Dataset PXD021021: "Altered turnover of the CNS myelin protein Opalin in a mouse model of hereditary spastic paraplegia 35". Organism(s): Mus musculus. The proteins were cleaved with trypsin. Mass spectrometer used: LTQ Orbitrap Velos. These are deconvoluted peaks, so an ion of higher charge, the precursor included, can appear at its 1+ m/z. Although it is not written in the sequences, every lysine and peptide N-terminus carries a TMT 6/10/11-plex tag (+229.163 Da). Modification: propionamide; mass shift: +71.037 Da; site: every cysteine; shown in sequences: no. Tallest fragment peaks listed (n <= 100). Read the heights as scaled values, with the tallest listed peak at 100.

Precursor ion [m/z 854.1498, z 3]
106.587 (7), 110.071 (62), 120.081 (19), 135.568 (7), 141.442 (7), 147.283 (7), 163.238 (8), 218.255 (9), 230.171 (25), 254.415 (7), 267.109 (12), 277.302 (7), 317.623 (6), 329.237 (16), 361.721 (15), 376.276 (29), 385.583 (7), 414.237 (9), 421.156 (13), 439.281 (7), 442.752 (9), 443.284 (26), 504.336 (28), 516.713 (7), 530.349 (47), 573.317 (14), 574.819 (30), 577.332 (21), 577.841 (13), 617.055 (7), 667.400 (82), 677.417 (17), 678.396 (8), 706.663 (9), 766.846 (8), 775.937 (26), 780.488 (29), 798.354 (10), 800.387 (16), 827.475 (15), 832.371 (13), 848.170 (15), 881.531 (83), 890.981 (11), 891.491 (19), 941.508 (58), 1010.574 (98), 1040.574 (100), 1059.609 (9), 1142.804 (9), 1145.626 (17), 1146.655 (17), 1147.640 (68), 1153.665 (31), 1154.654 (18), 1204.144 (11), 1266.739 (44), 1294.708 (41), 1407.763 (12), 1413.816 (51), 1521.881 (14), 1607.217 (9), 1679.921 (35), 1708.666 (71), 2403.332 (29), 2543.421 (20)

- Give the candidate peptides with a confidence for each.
  - VNPCIGGVILFHETLYQK 99%

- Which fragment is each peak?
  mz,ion
376.276,y1
504.336,y2
667.400,y3
780.488,y4
881.531,y5
1010.574,y6
1147.640,y7
1294.708,y8
1407.763,y9
329.237,b1
443.284,b2
827.475,b5
941.508,b7
1040.574,b8
1153.665,b9
1266.739,b10
1413.816,b11
775.937,b12(2+)
1679.921,b13
890.981,b14(2+)
267.109,internal HE
110.071,imm(H)
120.081,imm(F)
230.171,whole tag

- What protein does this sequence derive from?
  Fructose-bisphosphate aldolase A (Aldoa, P05064), residues 70 to 87 (other genes whose proteins hold it: 1).